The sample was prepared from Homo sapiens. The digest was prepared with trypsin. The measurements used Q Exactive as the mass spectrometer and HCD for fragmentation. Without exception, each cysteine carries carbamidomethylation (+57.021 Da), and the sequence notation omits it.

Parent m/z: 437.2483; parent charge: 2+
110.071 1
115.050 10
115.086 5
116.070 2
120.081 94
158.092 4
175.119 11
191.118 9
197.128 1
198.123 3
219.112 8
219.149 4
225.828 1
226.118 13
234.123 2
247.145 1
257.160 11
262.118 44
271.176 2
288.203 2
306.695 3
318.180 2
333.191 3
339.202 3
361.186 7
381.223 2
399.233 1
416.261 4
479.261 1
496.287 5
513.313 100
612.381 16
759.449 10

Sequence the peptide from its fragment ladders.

The precursor sits at m/z 437.2483 with charge 2+, so the neutral mass is 872.482 Da.

y series, C-terminal residue first, counted from water plus a proton (19.018):
y1 175.119: +156.101 = R
y2 288.203: +113.084 = L/I
y3 416.261: +128.058 = Q
y4 513.313: +97.052 = P
y5 612.381: +99.068 = V
y6 759.449: +147.068 = F
MH+ minus the last y ion: 114.04 = maybe N, or G + G

b series, reading in from the N-terminus, initial value a proton (1.007):
b 115.050: +114.043 = maybe N, or G + G
b 262.118: +147.068 = F
b 361.186: +99.068 = V

These singly charged ions give only part of the sequence: <gap 114.043>FVPQLR. Leu and Ile weigh the same, so both are written L.

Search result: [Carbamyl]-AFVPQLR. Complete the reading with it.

Gap 114.043 -> [Carbamyl]-A (114.043)
Calculated mass 872.487 Da; observed 872.482 Da.

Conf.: 85%
Labelled peaks:
mz,ion
175.12,y1+
288.20,y2+
416.26,y3+
513.31,y4+
257.16,y4++
612.38,y5+
306.70,y5++
759.45,y6+
115.05,b1+
262.12,b2+
361.19,b3+
158.09,y1-NH3+
271.18,y2-NH3+
399.23,y3-NH3+
496.29,y4-NH3+
234.12,a2+
333.19,a3+
197.13,VP internal
198.12,PQ-CO internal
219.15,FV-CO internal
226.12,PQ internal
247.15,FV internal
339.20,PQL internal
120.08,Imm-F